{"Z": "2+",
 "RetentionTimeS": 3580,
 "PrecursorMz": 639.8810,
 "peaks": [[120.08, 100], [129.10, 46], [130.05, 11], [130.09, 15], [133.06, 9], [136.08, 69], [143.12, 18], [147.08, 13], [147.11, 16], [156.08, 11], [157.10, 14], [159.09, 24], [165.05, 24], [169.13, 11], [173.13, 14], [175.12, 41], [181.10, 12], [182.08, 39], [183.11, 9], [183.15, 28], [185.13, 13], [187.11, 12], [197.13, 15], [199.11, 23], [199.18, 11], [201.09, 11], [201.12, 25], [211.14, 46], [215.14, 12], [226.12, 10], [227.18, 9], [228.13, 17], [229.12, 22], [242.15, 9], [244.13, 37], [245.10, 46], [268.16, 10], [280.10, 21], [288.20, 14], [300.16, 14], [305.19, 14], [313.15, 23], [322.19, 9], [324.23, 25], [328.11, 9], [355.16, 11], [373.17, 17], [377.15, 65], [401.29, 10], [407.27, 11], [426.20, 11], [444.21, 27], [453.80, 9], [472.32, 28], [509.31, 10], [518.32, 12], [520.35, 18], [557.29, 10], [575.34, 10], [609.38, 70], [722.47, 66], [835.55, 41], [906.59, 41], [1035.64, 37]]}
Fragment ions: y1 at 175.12; b3-H2O at 226.12; b3 at 244.13; y2 at 288.20; internal VEA at 300.16; internal IHA at 322.19; b4-H2O at 355.16; b4 at 373.17; y3 at 401.29; b5-H2O at 426.20; b5 at 444.21; y8^2 at 453.80; y4 at 472.32; y9-H2O^2 at 509.31; y9^2 at 518.32; b6 at 557.29; y5 at 609.38; y6 at 722.47; y7 at 835.55; y8 at 906.59; y9 at 1035.64
Potential peptides: {"SGVEALIHAILR": "very strong"}
PTMs: none | Share of listed intensity explained: 35% | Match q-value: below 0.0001 | Neutral mass: 1277.747 Da | Termini: one end was not made by the enzyme | Stretches of unproven order: S1-V3

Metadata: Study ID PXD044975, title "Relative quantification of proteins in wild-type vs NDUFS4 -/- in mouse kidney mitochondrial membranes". Organism(s): Mus musculus. Sample details: material: kidney mitochondrial membranes; genotype: Ndufs4 knockout (-/-); health: Leigh syndrome model; time: age 4-5 weeks. Protease used: trypsin. Fragment spectra were generated by HCD and measured on Q Exactive HF.